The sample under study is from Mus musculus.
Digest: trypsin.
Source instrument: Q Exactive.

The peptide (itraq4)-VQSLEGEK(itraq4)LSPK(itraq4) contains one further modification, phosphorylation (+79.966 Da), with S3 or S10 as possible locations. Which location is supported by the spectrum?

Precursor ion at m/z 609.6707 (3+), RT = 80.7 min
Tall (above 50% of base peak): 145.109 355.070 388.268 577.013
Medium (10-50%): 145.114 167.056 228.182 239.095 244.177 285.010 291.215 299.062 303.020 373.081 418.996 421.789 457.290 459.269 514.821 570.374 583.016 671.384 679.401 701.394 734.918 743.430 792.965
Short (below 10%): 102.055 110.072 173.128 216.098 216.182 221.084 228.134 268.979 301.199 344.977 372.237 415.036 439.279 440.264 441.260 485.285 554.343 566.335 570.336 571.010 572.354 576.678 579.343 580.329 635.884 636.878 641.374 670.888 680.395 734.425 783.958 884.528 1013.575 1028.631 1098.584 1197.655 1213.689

Modified at S10: (itraq4)-VQSLEGEK(itraq4)LS(ph)PK(itraq4). Ion evidence (b3 at 459.269, b8^2 at 580.329 and b5 at 701.394) fits S10, not S3.

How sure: high
Ions assigned:
Imm-E	102.055
intact tag	145.109
a1	216.182
b1	244.177
y1	291.215
b2	372.237
y2	388.268
y5-98^2	421.789
b3-18	441.260
y3-98	457.290
b3	459.269
y7-98^2	514.821
b4-18	554.343
y4-98	570.374
b4	572.354
p-98^3	577.013
y8-98^2	579.343
b8^2	580.329
y9-98^2	635.884
b9^2	636.878
b10-98^2	671.384
y10-98^2	679.401
b5	701.394
y11-98^2	743.430
y7-98	1028.631